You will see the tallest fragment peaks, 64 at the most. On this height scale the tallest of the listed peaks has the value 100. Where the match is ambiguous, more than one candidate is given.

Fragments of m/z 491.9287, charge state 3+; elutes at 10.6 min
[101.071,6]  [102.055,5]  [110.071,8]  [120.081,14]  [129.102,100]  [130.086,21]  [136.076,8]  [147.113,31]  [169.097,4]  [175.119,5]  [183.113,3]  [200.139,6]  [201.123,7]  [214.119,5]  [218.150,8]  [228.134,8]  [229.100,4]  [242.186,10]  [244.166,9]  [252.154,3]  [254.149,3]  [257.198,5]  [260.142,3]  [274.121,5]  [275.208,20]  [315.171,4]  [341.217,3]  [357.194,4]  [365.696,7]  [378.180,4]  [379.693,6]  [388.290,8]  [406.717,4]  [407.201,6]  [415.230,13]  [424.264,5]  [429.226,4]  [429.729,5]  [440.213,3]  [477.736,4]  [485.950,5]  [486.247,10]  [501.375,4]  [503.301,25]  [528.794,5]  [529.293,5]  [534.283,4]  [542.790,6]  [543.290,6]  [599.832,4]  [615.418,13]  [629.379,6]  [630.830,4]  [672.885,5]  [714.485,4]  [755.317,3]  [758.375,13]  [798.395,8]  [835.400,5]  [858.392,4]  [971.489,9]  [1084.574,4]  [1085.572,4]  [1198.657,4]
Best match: VNSKEENGIPMKK [90%]
Explained intensity: 44% | Taxon: Homo sapiens | Residues whose order the peaks leave open: V1-N2, S3-G8, P10-M11
Marked peaks: {"E immonium": 102.055, "y1-H2O": 129.102, "y1-NH3": 130.086, "y1": 147.113, "b2": 214.119, "y4++": 252.154, "y2-H2O": 257.198, "y2": 275.208, "PMK internal": 357.194, "b9++": 486.247, "y4": 503.301, "y11++": 630.830, "b8": 858.392}

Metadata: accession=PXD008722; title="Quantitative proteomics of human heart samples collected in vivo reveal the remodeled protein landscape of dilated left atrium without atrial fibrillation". Organism: Homo sapiens. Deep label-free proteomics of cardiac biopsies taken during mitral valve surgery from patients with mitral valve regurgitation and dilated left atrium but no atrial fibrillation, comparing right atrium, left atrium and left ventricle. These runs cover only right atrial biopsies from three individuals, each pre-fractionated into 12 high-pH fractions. Sample conditions: material: right atrium biopsy; clinical group: mitral valve regurgitation; fraction: 6. Protease for the digest: trypsin. Spectra were recorded on Q Exactive using HCD fragmentation.